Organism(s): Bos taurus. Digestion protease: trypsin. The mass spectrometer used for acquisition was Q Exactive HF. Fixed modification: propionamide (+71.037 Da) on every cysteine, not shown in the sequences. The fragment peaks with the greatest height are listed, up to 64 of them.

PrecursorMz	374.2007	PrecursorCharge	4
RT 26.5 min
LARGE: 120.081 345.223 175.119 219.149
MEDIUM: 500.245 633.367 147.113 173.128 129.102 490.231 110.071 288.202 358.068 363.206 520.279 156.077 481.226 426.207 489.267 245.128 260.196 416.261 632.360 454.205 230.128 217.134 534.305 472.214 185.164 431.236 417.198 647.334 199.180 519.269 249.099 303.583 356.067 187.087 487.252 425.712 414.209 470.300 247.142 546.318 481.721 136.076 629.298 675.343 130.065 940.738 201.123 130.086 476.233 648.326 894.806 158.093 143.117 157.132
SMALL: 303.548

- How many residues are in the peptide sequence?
  13 residues in total.

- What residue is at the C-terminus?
  Residue: arginine (R).

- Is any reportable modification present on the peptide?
  No, none.

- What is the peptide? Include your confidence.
  EREGLEHQVAGLR - 0.99

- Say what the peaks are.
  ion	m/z
y1	175.119
y2	288.202
y3	345.223
y4	416.261
b4	472.214
b7++	426.207
b8++	490.231
y1-NH3	158.093
b4-H2O	454.205
b7-H2O++	417.198
b8-H2O++	481.226
b8-NH3++	481.721
immonium H	110.071

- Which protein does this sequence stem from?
  FYVE and coiled-coil domain autophagy adaptor 1 (FYCO1, A0AAA9SH98), residues 923 to 935.